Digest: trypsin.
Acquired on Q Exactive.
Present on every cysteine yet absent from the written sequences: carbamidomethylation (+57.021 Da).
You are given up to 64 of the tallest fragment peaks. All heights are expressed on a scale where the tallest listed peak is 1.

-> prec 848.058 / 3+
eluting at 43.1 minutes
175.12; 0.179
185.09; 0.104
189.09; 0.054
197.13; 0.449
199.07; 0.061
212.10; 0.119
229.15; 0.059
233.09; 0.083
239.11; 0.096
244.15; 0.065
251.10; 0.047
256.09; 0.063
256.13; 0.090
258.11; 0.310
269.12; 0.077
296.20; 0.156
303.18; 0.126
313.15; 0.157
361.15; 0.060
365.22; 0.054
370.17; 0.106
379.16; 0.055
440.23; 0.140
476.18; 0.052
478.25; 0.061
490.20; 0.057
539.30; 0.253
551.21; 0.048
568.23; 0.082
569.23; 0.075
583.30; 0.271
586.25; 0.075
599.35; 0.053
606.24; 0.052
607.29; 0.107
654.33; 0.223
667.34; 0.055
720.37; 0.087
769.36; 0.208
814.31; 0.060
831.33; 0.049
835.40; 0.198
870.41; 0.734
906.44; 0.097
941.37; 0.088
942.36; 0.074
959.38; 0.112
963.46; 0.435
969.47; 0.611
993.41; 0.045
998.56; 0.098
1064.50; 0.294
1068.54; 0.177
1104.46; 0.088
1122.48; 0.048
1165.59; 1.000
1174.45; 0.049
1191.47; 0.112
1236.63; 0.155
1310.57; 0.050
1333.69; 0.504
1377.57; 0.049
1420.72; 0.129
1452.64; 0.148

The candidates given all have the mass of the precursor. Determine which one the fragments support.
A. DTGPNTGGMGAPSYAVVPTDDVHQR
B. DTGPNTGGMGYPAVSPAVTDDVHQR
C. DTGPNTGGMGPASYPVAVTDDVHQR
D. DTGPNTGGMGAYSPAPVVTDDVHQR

D, peptide DTGPNTGGMGAYSPAPVVTDDVHQR.

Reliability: 99%
Fragment annotation: 1165.59 -> y10, 870.41 -> y7, 969.47 -> y8, 1333.69 -> y12, 197.13 -> int(PV), 583.30 -> y10^2+, 539.30 -> y4, 654.33 -> y5, 769.36 -> y6, 175.12 -> y1, 1068.54 -> y9, 313.15 -> int(PNT), 296.20 -> int(PVV), 1236.63 -> y11, 440.23 -> y3, 1420.72 -> y13, 303.18 -> y2, 212.10 -> int(PN), 1191.47 -> b13-H2O, 370.17 -> int(TGPN), 185.09 -> int(SP), 256.13 -> int(TGP), 941.37 -> b11-H2O, 233.09 -> int(YS-H2O), 568.23 -> b6-H2O, 269.12 -> int(GPN), 586.25 -> b6, 942.36 -> b11-NH3, 256.09 -> b3-H2O, 199.07 -> b2-H2O, 814.31 -> b9-NH3, 667.34 -> y12^2+, 379.16 -> int(GAYS), 365.22 -> int(PAPV), 189.09 -> a2, 831.33 -> b9, 1377.57 -> b15, 251.10 -> int(YS)